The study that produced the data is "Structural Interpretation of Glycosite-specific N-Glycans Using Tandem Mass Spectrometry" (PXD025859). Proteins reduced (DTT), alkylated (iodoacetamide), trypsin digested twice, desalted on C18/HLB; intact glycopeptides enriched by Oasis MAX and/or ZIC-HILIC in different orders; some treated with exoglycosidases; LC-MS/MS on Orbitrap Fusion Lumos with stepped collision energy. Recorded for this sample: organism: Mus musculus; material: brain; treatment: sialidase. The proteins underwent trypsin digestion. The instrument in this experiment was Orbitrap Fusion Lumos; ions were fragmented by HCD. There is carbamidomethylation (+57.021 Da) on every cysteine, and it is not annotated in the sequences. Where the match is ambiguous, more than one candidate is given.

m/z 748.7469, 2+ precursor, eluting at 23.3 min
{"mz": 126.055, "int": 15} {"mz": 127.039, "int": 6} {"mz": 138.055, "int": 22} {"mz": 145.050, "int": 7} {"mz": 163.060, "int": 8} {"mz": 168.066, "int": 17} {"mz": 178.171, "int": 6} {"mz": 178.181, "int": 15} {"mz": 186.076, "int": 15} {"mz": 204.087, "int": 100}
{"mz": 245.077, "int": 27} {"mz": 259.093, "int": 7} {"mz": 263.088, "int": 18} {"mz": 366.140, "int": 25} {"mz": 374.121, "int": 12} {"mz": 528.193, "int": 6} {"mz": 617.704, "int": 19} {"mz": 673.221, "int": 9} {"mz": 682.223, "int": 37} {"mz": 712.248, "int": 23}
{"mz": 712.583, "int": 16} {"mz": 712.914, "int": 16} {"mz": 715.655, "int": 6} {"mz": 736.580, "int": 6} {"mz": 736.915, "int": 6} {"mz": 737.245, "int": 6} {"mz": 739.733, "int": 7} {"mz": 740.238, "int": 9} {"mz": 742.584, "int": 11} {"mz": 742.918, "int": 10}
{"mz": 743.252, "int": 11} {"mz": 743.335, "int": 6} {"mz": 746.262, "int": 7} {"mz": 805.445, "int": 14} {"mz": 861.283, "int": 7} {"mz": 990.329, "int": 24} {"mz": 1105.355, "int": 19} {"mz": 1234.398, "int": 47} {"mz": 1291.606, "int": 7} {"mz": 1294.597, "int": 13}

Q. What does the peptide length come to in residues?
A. 12 amino acid residues.

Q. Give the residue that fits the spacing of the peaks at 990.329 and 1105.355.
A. With a residue mass of 115.027, aspartate (D) matches the gap of 115.026.

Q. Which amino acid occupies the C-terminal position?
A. Glutamate (E).

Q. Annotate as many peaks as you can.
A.
ion	m/z
y2 +DE	263.09
b2 +ED	245.08
b6	746.26
b7 +D	861.28
b8 +E	990.33
b9 +D	1105.36
b10 +E	1234.40
b10++	617.70
y3-H2O	374.12
p-H2O++	739.73
p-H2O++ 13C	740.24

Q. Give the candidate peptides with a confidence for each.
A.
- EDDDDRDEDEDE (0.99)